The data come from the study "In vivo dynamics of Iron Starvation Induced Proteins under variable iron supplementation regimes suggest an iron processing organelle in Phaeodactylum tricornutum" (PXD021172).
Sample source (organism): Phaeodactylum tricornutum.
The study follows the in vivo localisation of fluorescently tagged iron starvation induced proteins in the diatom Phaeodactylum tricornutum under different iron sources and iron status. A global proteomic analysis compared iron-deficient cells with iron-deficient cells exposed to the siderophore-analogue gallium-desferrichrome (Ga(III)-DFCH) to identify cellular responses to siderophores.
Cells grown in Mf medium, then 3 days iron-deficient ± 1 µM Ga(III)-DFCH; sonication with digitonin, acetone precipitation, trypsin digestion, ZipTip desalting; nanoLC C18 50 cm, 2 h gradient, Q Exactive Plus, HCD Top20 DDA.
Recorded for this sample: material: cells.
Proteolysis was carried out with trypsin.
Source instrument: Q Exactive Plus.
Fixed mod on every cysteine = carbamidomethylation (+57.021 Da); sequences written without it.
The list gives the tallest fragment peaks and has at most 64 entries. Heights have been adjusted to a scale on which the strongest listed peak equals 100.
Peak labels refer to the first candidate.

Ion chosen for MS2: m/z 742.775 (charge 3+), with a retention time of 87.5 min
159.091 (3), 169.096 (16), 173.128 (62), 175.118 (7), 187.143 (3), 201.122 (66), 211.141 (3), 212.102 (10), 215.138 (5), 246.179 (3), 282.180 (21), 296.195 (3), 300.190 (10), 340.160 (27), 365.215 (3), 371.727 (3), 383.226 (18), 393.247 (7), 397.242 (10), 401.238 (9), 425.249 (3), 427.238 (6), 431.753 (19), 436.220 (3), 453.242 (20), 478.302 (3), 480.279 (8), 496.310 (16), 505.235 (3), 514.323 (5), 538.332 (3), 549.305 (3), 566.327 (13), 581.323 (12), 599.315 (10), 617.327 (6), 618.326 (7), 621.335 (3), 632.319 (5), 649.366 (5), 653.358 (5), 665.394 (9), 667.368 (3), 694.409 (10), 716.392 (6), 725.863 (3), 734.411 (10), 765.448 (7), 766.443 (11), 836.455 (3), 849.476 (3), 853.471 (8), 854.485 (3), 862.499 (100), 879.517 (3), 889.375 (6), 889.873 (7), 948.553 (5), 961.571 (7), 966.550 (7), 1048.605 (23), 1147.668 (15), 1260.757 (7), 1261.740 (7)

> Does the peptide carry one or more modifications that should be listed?
Modifications to report: none.

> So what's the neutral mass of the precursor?
2225.303 Da, from (m/z − 1.00728) × 3.

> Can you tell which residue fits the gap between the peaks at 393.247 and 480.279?
The step is 87.032; serine (S) has residue mass 87.032 and matches it.

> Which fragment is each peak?
246.179 [y2], 393.247 [y3], 480.279 [y4], 581.323 [y5], 694.409 [y6], 765.448 [y7], 383.226 [y7(2+)], 862.499 [y8], 431.753 [y8(2+)], 961.571 [y9], 1048.605 [y10], 1147.668 [y11], 1260.757 [y12], 201.122 [b2], 300.190 [b3], 401.238 [b4], 514.323 [b5], 853.471 [b8], 966.550 [b9], 282.180 [b3-H2O], 496.310 [b5-H2O], 836.455 [b8-NH3], 948.553 [b9-H2O], 173.128 [a2], 169.096 [int. PA], 187.143 [int. TL-CO], 211.141 [int. LP], 212.102 [int. PN], 215.138 [int. TL], 340.160 [int. PNQ], 453.242 [int. LPNQ], 566.327 [int. PNQLL], 617.327 [int. PALTSF], 665.394 [int. PNQLLV]

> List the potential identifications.
* TVVTLPNQLLVSVPALTSFVK | 0.99